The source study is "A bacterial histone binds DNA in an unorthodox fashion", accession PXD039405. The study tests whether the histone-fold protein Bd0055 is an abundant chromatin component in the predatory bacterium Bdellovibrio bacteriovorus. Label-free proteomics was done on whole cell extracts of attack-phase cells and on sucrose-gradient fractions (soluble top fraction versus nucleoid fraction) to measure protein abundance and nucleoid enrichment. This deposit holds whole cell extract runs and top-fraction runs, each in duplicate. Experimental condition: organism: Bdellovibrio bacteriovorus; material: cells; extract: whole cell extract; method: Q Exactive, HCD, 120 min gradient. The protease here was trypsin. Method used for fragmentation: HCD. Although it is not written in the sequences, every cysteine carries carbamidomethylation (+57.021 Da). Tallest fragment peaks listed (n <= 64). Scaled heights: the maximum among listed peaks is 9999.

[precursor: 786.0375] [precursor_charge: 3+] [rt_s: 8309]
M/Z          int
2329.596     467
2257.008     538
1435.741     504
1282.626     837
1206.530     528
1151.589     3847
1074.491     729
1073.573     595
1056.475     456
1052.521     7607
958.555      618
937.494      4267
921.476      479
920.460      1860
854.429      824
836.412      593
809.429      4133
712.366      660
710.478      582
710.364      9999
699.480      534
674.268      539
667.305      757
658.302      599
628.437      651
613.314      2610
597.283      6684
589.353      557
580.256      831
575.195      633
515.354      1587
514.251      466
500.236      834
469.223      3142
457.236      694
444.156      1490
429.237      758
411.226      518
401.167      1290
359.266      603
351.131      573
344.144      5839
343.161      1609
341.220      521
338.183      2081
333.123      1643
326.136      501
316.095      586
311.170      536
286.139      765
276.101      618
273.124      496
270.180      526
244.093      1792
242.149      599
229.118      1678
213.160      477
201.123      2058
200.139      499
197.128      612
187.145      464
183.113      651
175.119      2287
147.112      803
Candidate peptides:
1) LDDIGVEGM(+15.99)QMVDQVIQMYR, 0.98
Chemical formula: C99H162N26O34S3
Precursor error: -0.1 ppm
Bond coverage: 14 of 19
Protein match: Probable transaldolase (tal, Q6MRM6)
Protein positions: 133-152
Observed mass: 2355.091 Da
Fragment ions: 175.119 = y(1), 201.123 = a(2), 213.160 = int. VI, 229.118 = b(2), 242.149 = int. IQ, 244.093 = int. DQ, 270.180 = int. IGV, 276.101 = int. M(+15.99)Q, 286.139 = int. DIG, 326.136 = b(3)-H2O, 333.123 = int. GM(+15.99)Q, 338.183 = y(2), 341.220 = int. QVI, 343.161 = int. VDQ, 344.144 = b(3), 401.167 = int. DDIG, 469.223 = y(3), 514.251 = b(5), 580.256 = y(4)-NH3, 597.283 = y(4), 613.314 = b(6), 710.364 = y(5), 809.429 = y(6), 920.460 = y(7)-NH3, 937.494 = y(7), 1052.521 = y(8), 1056.475 = b(10)-H2O, 1151.589 = y(9), 1282.626 = y(10)